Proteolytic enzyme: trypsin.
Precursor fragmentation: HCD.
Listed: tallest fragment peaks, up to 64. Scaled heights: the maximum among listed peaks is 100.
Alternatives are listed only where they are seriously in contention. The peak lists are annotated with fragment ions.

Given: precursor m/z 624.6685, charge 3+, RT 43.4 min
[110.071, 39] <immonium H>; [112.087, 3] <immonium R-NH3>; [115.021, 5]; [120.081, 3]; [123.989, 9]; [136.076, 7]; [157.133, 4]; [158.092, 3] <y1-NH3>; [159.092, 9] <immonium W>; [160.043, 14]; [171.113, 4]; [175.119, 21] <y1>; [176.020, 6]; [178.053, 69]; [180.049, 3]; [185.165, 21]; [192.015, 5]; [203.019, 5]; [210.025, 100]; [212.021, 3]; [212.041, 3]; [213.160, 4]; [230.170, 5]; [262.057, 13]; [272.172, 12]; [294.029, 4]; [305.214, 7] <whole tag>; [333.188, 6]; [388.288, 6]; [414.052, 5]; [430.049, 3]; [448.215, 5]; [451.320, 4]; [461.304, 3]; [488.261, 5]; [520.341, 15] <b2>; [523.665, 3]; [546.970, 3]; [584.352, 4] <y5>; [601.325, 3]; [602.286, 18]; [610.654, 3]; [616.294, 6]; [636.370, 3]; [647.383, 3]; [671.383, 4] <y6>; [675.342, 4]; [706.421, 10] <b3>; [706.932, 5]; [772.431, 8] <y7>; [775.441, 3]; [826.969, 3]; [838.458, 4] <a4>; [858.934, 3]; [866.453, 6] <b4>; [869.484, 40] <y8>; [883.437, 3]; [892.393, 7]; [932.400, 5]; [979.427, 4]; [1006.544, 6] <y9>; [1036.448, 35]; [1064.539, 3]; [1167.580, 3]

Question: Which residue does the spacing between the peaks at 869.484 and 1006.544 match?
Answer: Between the peaks lies a gap of 137.060, matching histidine (H), for which the residue mass is 137.059.

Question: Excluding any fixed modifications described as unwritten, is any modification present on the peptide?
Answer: Yes. Modification entry: a TMTpro tag on K2 and carbamidomethylation on C4.

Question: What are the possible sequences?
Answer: SK(+304.21)WC(+57.02)HPTSPNVVR
Probability correct: 0.99

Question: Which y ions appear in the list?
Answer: y1, y5, y6, y7, y8 and y9.

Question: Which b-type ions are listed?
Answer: b2, b3 and b4.